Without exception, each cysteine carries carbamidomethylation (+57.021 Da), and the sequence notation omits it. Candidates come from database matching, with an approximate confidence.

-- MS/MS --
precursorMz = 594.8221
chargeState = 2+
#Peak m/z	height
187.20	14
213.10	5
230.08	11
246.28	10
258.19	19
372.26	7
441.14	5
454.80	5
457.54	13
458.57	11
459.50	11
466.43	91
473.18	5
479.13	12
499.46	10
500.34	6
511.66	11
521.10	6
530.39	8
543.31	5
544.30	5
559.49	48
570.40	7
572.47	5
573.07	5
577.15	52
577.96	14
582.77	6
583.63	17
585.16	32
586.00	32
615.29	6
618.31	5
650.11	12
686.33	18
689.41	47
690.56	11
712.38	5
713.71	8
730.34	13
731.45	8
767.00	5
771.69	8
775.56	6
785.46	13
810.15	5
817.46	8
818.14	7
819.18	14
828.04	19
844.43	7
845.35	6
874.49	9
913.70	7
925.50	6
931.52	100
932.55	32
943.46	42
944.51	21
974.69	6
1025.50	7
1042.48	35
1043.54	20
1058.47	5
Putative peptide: AWGGKTENVVK
How sure: 0.99
Modified residues: none | Formula: C53H85N15O16 | Calculated monoisotopic mass: 1187.6299 Da | Mass error: -0.2 ppm | Source protein: Fructose-bisphosphate aldolase 3, cytoplasmic (FBA3, Q5N725)
Assigned peaks: 931.52: y9 | 466.43: y9(2+) | 559.49: y10(2+) | 689.41: y6 | 943.46: b9 | 1042.48: b10 | 932.55: y9+i | 944.51: b9+i | 1043.54: b10+i | 258.19: b2 | 730.34: b7 | 690.56: y6+i | 230.08: a2 | 246.28: y2 | 874.49: y8 | 817.46: y7 | 844.43: b8 | 1025.50: b10-NH3 | 372.26: b4 | 570.40: y5-H2O | 925.50: b9-H2O | 712.38: b7-H2O

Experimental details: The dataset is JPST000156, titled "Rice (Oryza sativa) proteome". The sample is from Oryza sativa. Experimental condition: material: undifferentiated cultured cells; extract: tryptic digest. The protease here was trypsin. Instrument of acquisition: LTQ Orbitrap. MS2 resolution: low (0.5 m/z tolerance).